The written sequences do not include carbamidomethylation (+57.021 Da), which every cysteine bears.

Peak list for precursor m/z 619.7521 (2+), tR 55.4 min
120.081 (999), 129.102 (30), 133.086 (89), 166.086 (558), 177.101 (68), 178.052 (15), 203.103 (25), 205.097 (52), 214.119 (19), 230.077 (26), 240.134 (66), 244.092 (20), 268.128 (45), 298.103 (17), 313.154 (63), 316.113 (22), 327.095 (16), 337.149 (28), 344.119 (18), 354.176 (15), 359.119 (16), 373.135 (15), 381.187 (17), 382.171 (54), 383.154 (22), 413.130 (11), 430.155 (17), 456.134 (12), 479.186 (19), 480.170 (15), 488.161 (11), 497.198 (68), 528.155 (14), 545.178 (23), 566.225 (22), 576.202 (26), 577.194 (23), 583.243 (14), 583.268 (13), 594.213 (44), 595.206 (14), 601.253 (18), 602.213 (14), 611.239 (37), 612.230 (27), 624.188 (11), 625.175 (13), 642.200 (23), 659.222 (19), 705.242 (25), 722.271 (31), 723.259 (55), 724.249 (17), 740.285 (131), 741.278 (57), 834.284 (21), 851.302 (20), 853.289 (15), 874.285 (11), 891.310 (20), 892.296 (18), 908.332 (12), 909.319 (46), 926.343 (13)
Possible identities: {"[-17.0265]-QGVNDNEEGFF": 0.98}
Elemental formula: C54H71N13O21
Calculated mass: 1237.4887 Da
Mass error: +0.7 ppm
Bond coverage: 7 of 10
Protein's organism: Homo sapiens
Residues whose order the peaks leave open: Q1-V3, E8-G9
Annotation: 120.081 [immonium F] | 166.086 [y1] | 740.285 [b7] | 177.101 [GF-CO internal] | 497.198 [b5] | 240.134 [a3] | 313.154 [y2] | 723.259 [b7-NH3] | 382.171 [b4] | 205.097 [GF internal] | 909.319 [b9-NH3] | 268.128 [b3] | 594.213 [b6-NH3] | 611.239 [b6] | 722.271 [b7-H2O] | 230.077 [ND internal] | 316.113 [EEG internal] | 244.092 [NE internal] | 214.119 [VN internal] | 479.186 [b5-H2O] | 344.119 [NDN internal] | 430.155 [NEEG internal] | 298.103 [EEG-H2O internal] | 359.119 [DNE internal] | 373.135 [NEE internal] | 354.176 [a4] | 480.170 [b5-NH3] | 583.243 [a6] | 926.343 [b9] | 908.332 [b9-H2O] | 488.161 [DNEE internal]

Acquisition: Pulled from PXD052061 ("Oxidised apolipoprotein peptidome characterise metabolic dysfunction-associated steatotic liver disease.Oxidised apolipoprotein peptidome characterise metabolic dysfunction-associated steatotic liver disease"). Material from Homo sapiens was analysed. Sample details: material: serum. Note that the peptides were measured with no protease digestion. The instrument in this experiment was Q Exactive.